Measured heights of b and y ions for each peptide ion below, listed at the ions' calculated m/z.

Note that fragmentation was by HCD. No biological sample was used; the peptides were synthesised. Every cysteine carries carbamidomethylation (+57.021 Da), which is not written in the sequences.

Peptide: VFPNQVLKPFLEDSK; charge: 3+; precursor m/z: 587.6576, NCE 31
147.113   7.8 y1+
234.145   55.6 y2+
247.144   29.1 b2+
344.197   0.3 b3+
349.172   10.7 y3+
418.213   14.3 y7++
478.214   7.8 y4+
482.261   3.6 y8++
538.803   2.4 y9++
586.298   1.7 b5+
588.337   5.3 y10++
591.298   8.7 y5+
652.366   9.7 y11++
685.367   0.7 b6+
709.388   21.9 y12++
738.367   5.3 y6+
757.914   100.0 y13++
831.448   6.9 y14++
835.420   54.0 y7+
963.515   13.6 y8+
1076.599   16.8 y9+
1175.667   8.6 y10+
1303.726   2.4 y11+
1417.769   1.0 y12+

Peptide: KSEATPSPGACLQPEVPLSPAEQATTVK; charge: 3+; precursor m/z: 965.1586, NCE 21
147.113   1.3 y1+
173.092   0.3 b3++
216.134   0.6 b2+
246.181   0.6 y2+
345.177   0.8 b3+
347.229   1.4 y3+
416.214   4.9 b4+
424.230   0.3 y8++
448.277   1.4 y4+
463.733   0.4 b10++
472.756   4.0 y9++
516.272   3.6 y10++
517.262   18.9 b5+
519.314   1.1 y5+
543.748   4.1 b11++
600.290   7.4 b12++
614.314   1.0 b6+
621.340   69.6 y12++
647.372   1.5 y6+
664.319   38.1 b13++
670.875   9.9 y13++
701.346   13.7 b7+
712.846   2.4 b14++
776.415   1.3 y7+
777.367   19.9 b15++
783.922   74.7 y15++
798.399   0.9 b8+
826.901   78.6 b16++
847.452   0.8 y8+
847.952   4.2 y16++
855.421   1.2 b9+
875.427   2.6 b17++
904.494   0.6 y17++
926.458   5.9 b10+
931.969   5.6 b18++
944.505   26.4 y9+
975.485   8.7 b19++
984.509   1.8 y18++
1031.537   12.2 y10+
1059.530   0.5 b21++
1086.488   4.2 b11+
1097.065   5.7 y21++
1124.052   0.5 b22++
1140.581   0.8 y22++
1144.621   3.2 y11+
1188.081   0.4 b23++
1189.107   6.7 y23++
1199.573   7.6 b12+
1239.631   1.5 y24++
1241.674   100.0 y12+
1274.123   0.4 b25++
1275.149   0.7 y25++
1327.631   45.7 b13+
1340.742   5.8 y13+
1374.181   0.6 b27++
1469.785   1.8 y14+
1553.726   2.5 b15+
1566.837   27.3 y15+
1652.795   15.5 b16+
1694.896   0.6 y16+

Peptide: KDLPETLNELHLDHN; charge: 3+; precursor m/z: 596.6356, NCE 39
133.061   87.8 y1+
244.129   98.1 b2+
270.120   91.9 y2+
318.148   39.9 y5++
357.213   89.7 b3+
374.690   9.5 y6++
385.147   77.9 y3+
454.266   9.6 b4+
496.233   7.7 y8++
498.231   69.6 y4+
552.775   9.8 y9++
583.309   28.8 b5+
603.299   10.3 y10++
635.290   100.0 y5+
684.356   48.9 b6+
716.347   18.0 y12++
748.374   47.6 y6+
877.416   15.8 y7+
911.483   15.9 b8+
991.459   36.6 y8+
1040.526   9.4 b9+
1104.543   15.3 y9+
1153.610   7.6 b10+
1205.591   23.2 y10+
1334.634   8.8 y11+

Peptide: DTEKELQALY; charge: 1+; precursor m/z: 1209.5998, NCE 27
217.082   2.2 b2+
346.124   7.7 b3+
474.219   15.9 b4+
603.262   59.8 b5+
607.345   2.6 y5+
716.346   66.9 b6+
844.405   50.0 b7+
864.483   12.1 y7+
915.442   73.0 b8+
1028.526   100.0 b9+
1094.573   6.5 y9+

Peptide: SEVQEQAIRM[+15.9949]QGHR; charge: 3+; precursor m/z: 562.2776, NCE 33
175.119   10.6 y1+
217.082   76.8 b2+
312.178   0.7 y2+
316.150   7.3 b3+
369.199   2.6 y3+
400.701   7.6 y6++
444.209   1.5 b4+
457.243   7.4 y7++
492.761   10.0 y8++
497.258   1.0 y4+
521.270   0.4 b9++
556.791   22.8 y9++
573.251   1.2 b5+
621.312   65.1 y10++
658.817   0.6 b11++
685.341   100.0 y11++
701.310   0.3 b6+
734.875   92.3 y12++
772.347   0.6 b7+
799.397   3.3 y13++
800.394   0.6 y6+

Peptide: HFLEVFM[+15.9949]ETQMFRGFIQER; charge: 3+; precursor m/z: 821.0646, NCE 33
175.119   38.3 y1+
285.135   100.0 b2+
398.219   13.6 b3+
527.261   18.4 b4+
626.330   11.9 b5+
749.394   11.0 y6+
773.398   3.6 b6+
844.898   10.6 y13++
918.432   27.8 y14++
967.966   18.7 y15++
1032.488   28.4 y16++
1089.030   51.9 y17++
1162.564   20.0 y18++

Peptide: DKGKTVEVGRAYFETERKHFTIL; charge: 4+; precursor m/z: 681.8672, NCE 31
132.102   23.8 y1+
244.129   29.8 b2+
245.186   29.3 y2+
301.151   5.9 b3+
429.240   13.3 b8++
429.246   13.3 b4+
572.827   12.4 y9++
629.362   11.6 b6+
630.361   9.0 y5+
656.355   16.4 y16+++
699.036   12.4 b18+++
699.369   13.9 y17+++
726.386   6.4 b13++
758.404   12.5 b7+
766.074   24.6 y19+++
793.745   18.6 b20+++
808.773   9.2 y20+++
827.428   31.4 b21+++
827.780   100.0 y21+++
1048.550   7.1 y17++
1148.608   8.8 y19++

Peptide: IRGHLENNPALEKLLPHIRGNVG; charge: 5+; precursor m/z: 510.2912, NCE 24
175.108   3.1 y2+
232.640   2.9 b4++
289.182   5.1 b5++
344.518   3.3 b9+++
353.703   12.1 b6++
368.197   3.9 b10+++
410.725   2.8 b7++
425.238   7.8 y8++
444.930   1.7 y12+++
464.273   18.8 b4+
467.746   100.0 b8++
481.780   2.4 y9++
482.624   1.9 y13+++
502.273   8.1 y5+
516.273   4.8 b9++
529.298   5.6 b14+++
538.322   7.0 y10++
538.654   6.0 y15+++
551.791   22.8 b10++
566.993   1.8 b15+++
576.669   4.3 y16+++
577.357   2.2 b5+
599.344   5.5 b16+++
602.370   11.0 y11++
608.333   6.4 b11++
614.683   7.8 y17+++
615.357   16.1 y6+
657.697   8.1 y18+++
666.891   15.5 y12++
672.855   4.9 b12++
723.433   30.3 y13++
752.416   3.2 y7+
758.952   2.7 y14++
849.469   9.2 y8+

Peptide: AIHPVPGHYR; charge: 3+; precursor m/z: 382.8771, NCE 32
175.119   10.8 y1+
185.128   2.5 b2+
238.124   17.5 y3++
266.635   2.0 y4++
315.161   55.6 y5++
322.187   19.8 b3+
338.182   18.1 y2+
364.696   3.1 y6++
413.222   4.9 y7++
419.240   1.7 b4+
475.241   10.3 y3+
481.751   3.2 y8++
518.309   6.3 b5+
532.263   18.6 y4+
629.315   100.0 y5+
672.383   1.5 b7+
728.384   5.9 y6+
825.437   11.6 y7+

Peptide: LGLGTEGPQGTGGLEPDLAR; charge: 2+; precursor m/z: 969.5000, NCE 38
171.113   19.2 b2+
175.119   43.5 y1+
246.156   9.1 y2+
359.240   73.6 y3+
571.309   100.0 b6+
571.320   100.0 y5+
700.362   17.7 y6+
813.446   10.4 y7+
870.468   13.3 y8+
927.489   40.6 y9+
1028.537   27.5 y10+
1068.532   6.9 b12+
1085.559   58.1 y11+
1213.617   7.7 y12+
1310.670   40.9 y13+
1367.680   59.6 b15+
1367.691   59.6 y14+
1496.734   11.7 y15+

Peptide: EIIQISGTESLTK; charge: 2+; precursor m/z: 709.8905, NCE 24
147.113   3.1 y1+
243.134   40.9 b2+
248.160   7.1 y2+
356.218   12.4 b3+
361.245   1.8 y3+
411.714   0.8 y8++
448.277   6.1 y4+
468.256   0.8 y9++
484.277   23.6 b4+
532.285   8.3 y10++
577.319   4.2 y5+
588.827   20.4 y11++
597.361   14.7 b5+
678.367   4.5 y6+
684.393   4.3 b6+
735.388   28.6 y7+
822.420   100.0 y8+
935.504   60.8 y9+
1058.536   0.9 b10+
1063.563   35.6 y10+
1171.620   0.7 b11+
1176.647   15.8 y11+